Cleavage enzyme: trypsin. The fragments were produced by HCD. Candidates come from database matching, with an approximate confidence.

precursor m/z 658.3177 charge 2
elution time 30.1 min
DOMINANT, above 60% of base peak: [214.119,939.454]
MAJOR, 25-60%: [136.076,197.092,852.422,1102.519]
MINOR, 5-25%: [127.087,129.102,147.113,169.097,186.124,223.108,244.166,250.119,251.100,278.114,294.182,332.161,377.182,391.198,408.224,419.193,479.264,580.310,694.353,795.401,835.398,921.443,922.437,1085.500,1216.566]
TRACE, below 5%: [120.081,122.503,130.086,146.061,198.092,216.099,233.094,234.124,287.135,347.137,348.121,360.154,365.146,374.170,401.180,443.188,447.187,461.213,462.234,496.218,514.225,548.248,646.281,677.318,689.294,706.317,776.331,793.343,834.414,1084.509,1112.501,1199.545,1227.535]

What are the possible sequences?
VNYSGTNTANFK
Confidence: 99%

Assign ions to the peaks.
147.113 y1, 294.182 y2, 408.224 y3, 479.264 y4, 580.310 y5, 694.353 y6, 795.401 y7, 852.422 y8, 939.454 y9, 1102.519 y10, 1216.566 y11, 214.119 b2, 377.182 b3, 129.102 y1-18, 130.086 y1-17, 391.198 y3-17, 462.234 y4-17, 834.414 y8-18, 835.398 y8-17, 921.443 y9-18, 922.437 y9-17, 1084.509 y10-18, 1085.500 y10-17, 1199.545 y11-17, 197.092 b2-17, 360.154 b3-17, 447.187 b4-17, 186.124 a2, 216.099 internal-TN, 250.119 internal-NY-28, 278.114 internal-NY, 287.135 internal-NTA, 347.137 internal-NYS-18, 365.146 internal-NYS, 374.170 internal-GTNT, 401.180 internal-NTAN, 120.081 imm F, 136.076 imm Y

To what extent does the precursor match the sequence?
m/z calculated: 658.3175. Resulting error: +0.3 ppm.

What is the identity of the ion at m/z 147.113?
m/z 147.113 is due to y1, that is, the last residue (K), charge 1+.